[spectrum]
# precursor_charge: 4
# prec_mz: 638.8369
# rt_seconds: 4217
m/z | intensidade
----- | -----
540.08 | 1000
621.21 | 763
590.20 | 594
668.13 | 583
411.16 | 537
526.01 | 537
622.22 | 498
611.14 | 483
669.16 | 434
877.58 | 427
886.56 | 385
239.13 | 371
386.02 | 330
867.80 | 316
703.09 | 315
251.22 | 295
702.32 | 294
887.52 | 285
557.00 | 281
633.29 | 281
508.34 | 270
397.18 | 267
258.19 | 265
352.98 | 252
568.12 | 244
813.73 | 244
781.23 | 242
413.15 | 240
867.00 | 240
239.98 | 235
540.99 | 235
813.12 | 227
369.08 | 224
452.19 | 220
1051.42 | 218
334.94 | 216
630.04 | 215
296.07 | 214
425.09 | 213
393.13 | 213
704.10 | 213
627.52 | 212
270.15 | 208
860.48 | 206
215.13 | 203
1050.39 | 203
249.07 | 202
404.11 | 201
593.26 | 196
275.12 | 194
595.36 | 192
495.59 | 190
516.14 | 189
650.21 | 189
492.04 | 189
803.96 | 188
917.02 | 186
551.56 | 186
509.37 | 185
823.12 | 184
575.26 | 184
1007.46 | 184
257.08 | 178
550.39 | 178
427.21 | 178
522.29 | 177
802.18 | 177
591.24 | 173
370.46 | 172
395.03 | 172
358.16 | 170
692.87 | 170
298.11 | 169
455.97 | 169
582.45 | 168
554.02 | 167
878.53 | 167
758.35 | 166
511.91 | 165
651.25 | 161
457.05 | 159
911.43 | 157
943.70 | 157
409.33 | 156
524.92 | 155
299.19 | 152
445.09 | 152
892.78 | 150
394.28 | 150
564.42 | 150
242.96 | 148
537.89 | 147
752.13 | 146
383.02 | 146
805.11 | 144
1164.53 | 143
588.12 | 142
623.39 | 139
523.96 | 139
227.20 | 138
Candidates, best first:
* HTTAEQLEQLLHTFTVLWEQK (very high)
Mods: none | Formula: C116H178N30O35 | Explained intensity: 26% | Bond coverage: 11 of 20 | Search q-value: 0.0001 | From protein: Putative cysteine desulfurase NifS (nifS, P38033) | Neutral mass: 2551.318 Da | Stretches of unproven order: H1-T2, T3-A4, E8-T13, F14-T15, Q20-K21
Peak annotations:
540.08,b5+
590.20,y4+
668.13,b6+
411.16,b4+
526.01,y8++
886.56,y14++
239.13,b2+
703.09,y5+
781.23,b7+
540.99,b5+ M+1
393.13,b4-H2O+
1050.39,y8+
404.11,y3+
275.12,y2+
650.21,b6-H2O+
257.08,y2-H2O+
802.18,y6+
591.24,y4+ M+1

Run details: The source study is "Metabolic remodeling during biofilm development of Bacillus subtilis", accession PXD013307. The sample originates from Bacillus subtilis subsp. subtilis NCIB 3610 = ATCC 6051 = DSM 10. The sample: strain: NCIB 3610; material: pellicle biofilm cells; time: 32 h. Digestion protease: trypsin. How were the ions fragmented? By HCD. Fragment m/z values are accurate only to about 0.5.